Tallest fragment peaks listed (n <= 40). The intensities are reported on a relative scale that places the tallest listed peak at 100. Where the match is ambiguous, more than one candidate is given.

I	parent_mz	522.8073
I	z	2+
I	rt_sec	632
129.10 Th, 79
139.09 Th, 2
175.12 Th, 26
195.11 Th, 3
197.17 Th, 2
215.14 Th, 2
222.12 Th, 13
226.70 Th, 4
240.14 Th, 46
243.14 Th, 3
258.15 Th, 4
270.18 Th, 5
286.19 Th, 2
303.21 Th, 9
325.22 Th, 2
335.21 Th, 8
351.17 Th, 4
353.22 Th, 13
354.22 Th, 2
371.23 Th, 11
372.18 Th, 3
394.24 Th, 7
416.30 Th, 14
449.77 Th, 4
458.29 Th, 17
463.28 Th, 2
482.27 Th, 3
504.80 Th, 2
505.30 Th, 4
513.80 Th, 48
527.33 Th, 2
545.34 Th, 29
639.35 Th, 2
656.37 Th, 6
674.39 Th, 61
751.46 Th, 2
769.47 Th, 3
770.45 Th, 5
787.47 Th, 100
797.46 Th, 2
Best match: EKLEELKR
P(correct): 90%
Modifications: none | Calculated monoisotopic mass: 1043.5975 Da | Backbone bonds with an ion: 7 of 7
Peak annotations:
y1	175.12
y2	303.21
y3	416.30
y4	545.34
y5	674.39
y6	787.47
y6^2+	394.24
y7^2+	458.29
b2	258.15
b3	371.23
y2-NH3	286.19
y4-H2O	527.33
y5-H2O	656.37
y6-H2O	769.47
y6-NH3	770.45
y7-NH3^2+	449.77
b2-H2O	240.14
b3-H2O	353.22
b4-H2O	482.27
p-H2O^2+	513.80
int. LE-CO	215.14
int. LE	243.14
int. LEE	372.18

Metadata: The sample originates from Homo sapiens. Biotinylated G4-containing core promoter DNA on streptavidin beads incubated with HEK293T nuclear extract ± TMPyP4; on-bead two-step trypsin digestion in urea, C18 StageTip desalting; EASY-nLC Hypersil GOLD C18, 3 h gradient, Orbitrap Exploris 480 with FAIMS Pro. Experimental condition: strain: HEK293T; material: nuclear extract; extract: pull-down with biotinylated G4-containing core promoter DNA; treatment: vehicle (DMSO). Protein digestion was performed with trypsin. MS2 spectra: HCD, acquired on Orbitrap Exploris 480.